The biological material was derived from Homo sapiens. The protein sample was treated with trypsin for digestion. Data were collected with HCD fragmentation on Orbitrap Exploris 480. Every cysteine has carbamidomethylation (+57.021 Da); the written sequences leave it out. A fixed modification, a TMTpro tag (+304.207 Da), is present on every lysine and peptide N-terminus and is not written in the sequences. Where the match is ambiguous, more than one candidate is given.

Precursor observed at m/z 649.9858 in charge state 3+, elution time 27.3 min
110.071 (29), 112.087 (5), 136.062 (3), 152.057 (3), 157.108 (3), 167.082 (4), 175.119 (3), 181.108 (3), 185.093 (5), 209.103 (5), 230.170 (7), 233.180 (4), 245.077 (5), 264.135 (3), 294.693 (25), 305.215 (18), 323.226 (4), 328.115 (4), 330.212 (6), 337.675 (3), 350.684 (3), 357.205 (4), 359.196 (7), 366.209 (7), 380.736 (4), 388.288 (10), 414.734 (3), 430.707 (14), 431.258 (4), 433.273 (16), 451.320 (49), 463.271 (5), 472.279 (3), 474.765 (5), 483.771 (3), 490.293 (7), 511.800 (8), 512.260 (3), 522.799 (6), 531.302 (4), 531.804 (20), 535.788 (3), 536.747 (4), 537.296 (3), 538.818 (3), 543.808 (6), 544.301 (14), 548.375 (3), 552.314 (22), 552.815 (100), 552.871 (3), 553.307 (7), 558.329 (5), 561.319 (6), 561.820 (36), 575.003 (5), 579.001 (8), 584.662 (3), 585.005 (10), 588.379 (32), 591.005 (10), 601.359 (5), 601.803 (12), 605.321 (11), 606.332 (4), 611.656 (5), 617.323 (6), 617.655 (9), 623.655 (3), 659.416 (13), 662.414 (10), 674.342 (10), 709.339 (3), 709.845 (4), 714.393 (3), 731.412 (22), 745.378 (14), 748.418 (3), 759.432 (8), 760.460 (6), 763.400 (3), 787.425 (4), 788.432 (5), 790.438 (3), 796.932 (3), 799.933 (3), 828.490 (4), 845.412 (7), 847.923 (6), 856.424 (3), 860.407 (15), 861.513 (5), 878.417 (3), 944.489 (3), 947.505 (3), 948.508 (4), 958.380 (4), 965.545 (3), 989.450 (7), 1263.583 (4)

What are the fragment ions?
| m/z | ion |
|---|---|
| 110.071 | imm(H) |
| 294.693 | y(2)++ |
| 305.215 | tag ion |
| 330.212 | y(3)++ |
| 380.736 | y(4)++ |
| 431.258 | y(5)++ |
| 433.273 | b(1) |
| 451.320 | y(1) |
| 472.279 | b(2)-H2O |
| 490.293 | b(2) |
| 588.379 | y(2) |
| 605.321 | b(3) |
| 617.323 | p-H3PO4+++ |
| 617.655 | p-H3PO4+++ 13C |
| 659.416 | y(3) |
| 674.342 | b(4)-H3PO4 |
| 745.378 | b(5)-H3PO4 |
| 760.460 | y(4) |
| 860.407 | b(6)-H3PO4 |
| 861.513 | y(5) |
| 958.380 | b(6) |
| 989.450 | b(7)-H3PO4 |

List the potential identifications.
QGDS[Phospho]ADETTAHK [90%]

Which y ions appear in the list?
y1, y2, y3, y4 and y5.

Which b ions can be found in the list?
b1, b2, b3 and b6.

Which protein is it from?
CKLF-like MARVEL transmembrane domain-containing protein 3 (CMTM3, Q96MX0), residues 160 to 171.